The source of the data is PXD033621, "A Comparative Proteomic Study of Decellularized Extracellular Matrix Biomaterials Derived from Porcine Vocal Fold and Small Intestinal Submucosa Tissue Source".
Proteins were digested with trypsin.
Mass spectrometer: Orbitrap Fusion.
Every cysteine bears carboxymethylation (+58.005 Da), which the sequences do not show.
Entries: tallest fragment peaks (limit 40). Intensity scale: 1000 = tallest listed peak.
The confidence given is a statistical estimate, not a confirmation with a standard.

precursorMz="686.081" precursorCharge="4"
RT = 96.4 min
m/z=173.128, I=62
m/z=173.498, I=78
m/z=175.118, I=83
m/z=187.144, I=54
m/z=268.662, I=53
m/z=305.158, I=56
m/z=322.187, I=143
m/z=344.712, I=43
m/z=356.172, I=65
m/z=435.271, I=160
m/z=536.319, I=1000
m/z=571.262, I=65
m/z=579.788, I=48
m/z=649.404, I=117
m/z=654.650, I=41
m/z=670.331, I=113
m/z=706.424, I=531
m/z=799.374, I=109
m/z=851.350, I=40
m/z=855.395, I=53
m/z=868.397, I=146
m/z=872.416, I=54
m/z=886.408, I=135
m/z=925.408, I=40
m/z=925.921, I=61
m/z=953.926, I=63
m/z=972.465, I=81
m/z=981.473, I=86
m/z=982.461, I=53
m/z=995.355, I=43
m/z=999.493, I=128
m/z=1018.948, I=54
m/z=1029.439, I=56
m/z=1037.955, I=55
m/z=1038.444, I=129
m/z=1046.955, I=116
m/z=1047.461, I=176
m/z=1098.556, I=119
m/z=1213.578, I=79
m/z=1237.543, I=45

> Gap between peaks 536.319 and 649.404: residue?
The spacing of 113.085 matches leucine or isoleucine (L/I), whose residue mass is 113.084.

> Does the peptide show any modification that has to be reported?
None.

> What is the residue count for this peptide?
Residue count: 24.

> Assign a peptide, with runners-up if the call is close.
FAHTNVESLVDKYDDDGEGITLFR (99%)

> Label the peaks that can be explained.
y4+ (536.32); y6+ (706.42); b19++ 13C (1047.46); y3+ (435.27); b8-H2O+ (868.40); y2+ (322.19); b8+ (886.41); b19-NH3++ (1038.44); b9+ (999.49); b10+ (1098.56); y5+ (649.40); b19++ (1046.96); b6+ (670.33); b7+ (799.37); b9-H2O+ (981.47); y1+ (175.12); b11+ (1213.58); b5+ (571.26); b3+ (356.17); b17++ (953.93); y2-NH3+ (305.16); b19-H2O++ (1037.96); y4++ (268.66); b9-NH3+ (982.46); y6-H2O++ (344.71); b16++ (925.41)

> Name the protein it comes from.
Protein disulfide-isomerase (A0A4X1VB20), residues 356 to 379 (not unique: other genes encoding it, 8).

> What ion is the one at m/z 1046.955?
The ion b19++ accounts for m/z 1046.955: the first 19 residues (FAHTNVESLVDKYDDDGEG), charge 2+.

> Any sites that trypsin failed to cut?
The missed-cleavage count is 1, with no cut after K12.

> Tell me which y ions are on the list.
y1, y2, y3, y4, y5 and y6.